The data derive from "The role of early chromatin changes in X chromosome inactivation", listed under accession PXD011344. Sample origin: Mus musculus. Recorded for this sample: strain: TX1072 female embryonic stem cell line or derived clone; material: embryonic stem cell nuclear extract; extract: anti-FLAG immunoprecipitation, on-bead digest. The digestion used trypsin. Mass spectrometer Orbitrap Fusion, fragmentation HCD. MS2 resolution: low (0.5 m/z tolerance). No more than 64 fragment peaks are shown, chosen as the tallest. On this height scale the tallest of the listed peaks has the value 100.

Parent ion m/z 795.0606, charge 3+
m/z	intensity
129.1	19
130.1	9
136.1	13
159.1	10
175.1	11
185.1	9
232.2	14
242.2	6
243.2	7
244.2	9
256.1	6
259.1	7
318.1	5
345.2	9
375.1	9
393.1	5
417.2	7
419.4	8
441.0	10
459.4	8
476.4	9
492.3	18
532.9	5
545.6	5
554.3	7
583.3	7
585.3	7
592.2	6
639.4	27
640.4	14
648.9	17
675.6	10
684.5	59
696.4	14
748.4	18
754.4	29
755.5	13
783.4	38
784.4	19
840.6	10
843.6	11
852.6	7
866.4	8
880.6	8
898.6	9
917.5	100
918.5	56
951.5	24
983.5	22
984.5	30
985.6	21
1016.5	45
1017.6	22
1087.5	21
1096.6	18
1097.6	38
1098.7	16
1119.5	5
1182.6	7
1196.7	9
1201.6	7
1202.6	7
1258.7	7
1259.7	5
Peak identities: 175.1 = y1 +R; 232.2 = y2 +G; 345.2 = y3 +I; 492.3 = y4 +F; 639.4 = y5 +F; 754.4 = y6 +D; 917.5 = y7 +Y; 459.4 = y7^2; 1016.5 = y8 +V; 1087.5 = y9 +A; 1201.6 = y10 +N; 1258.7 = y11 +G; 583.3 = b5; 696.4 = b6 +L; 783.4 = b7 +S; 880.6 = b8 +P; 441.0 = b8^2; 951.5 = b9 +A; 476.4 = b9^2; 1182.6 = b12 +SSG; 648.9 = b13^2 +N; 684.5 = b14^2 +A; 554.3 = b11-H2O^2; 675.6 = b14-H2O^2; 136.1 = imm(Y); 640.4 = y5 isotope; 784.4 = b7 isotope; 918.5 = y7 isotope; 1017.6 = y8 isotope; 1202.6 = y10 isotope; 1259.7 = y11 isotope
Hits:
* APREELSPASSGNAVYDFFIGR (almost certain, 99%)
Modifications: none | Molecular formula: C106H159N29O34 | Error: -0.2 ppm | Share of listed intensity explained: 63% | Protein match: Delta(14)-sterol reductase LBR (Lbr, Q3U9G9) | Taxon: Mus musculus | Observed mass: 2382.160 Da | Residues whose order the peaks leave open: A1-E5